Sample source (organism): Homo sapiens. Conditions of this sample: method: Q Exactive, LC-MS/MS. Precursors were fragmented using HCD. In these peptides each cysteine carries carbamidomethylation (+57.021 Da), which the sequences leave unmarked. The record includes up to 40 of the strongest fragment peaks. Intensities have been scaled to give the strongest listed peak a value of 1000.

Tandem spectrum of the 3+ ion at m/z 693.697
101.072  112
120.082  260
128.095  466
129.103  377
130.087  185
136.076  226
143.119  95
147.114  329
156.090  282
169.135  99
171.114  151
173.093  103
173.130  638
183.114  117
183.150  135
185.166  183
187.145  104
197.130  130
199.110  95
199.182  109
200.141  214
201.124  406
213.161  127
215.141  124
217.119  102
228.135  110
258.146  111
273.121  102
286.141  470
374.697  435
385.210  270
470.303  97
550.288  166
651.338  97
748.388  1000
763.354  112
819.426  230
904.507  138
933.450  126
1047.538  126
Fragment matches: 748.388 is y8, 286.141 is b3, 374.697 is y8++, 201.124 is y2-NH3, 129.103 is y1-H2O, 147.114 is y1, 385.210 is b4, 819.426 is y9, 136.076 is immonium Y, 200.141 is y2-H2O, 130.087 is y1-NH3, 185.166 is int IV-CO, 550.288 is y6, 171.114 is int PT-CO, 213.161 is int IV, 1047.538 is y11, 258.146 is a3, 273.121 is int SNA, 651.338 is y7, 199.110 is int PT
Proposed peptides:
* GDIVISNAYVDLAPTSGTSAK (90%)
Modified residues: none; Elemental formula: C90H147N23O33; Monoisotopic mass: 2078.0532 Da; Intensity explained: 61%; Backbone bonds with an ion: 8 of 20